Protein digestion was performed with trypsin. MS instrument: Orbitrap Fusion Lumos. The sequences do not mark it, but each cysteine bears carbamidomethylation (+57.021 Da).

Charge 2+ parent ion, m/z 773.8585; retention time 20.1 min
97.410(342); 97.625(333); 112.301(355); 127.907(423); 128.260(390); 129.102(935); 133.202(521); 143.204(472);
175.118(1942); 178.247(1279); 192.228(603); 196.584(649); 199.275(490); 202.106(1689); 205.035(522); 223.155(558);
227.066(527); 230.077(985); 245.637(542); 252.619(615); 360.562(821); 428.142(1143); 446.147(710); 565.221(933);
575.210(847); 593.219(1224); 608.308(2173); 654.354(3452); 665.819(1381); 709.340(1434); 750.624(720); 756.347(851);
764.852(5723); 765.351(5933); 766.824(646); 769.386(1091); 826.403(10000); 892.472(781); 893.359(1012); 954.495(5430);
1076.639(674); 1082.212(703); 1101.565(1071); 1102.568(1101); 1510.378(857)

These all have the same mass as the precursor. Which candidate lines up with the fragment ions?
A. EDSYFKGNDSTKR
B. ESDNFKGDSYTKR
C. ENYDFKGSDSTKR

Answer: B

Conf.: confident, 99%
Peak identities:
y1 175.118
y5 654.354
y6 769.386
y7 826.403
y8 954.495
y9 1101.565
y10(2+) 608.308
y11(2+) 665.819
y12(2+) 709.340
b4 446.147
b5 593.219
b8 893.359
b4-H2O 428.142
b5-H2O 575.210
a5 565.221
precursor-H2O(2+) 764.852
precursor-NH3(2+) 765.351
internal-DN 230.077
y9 M+1 1102.568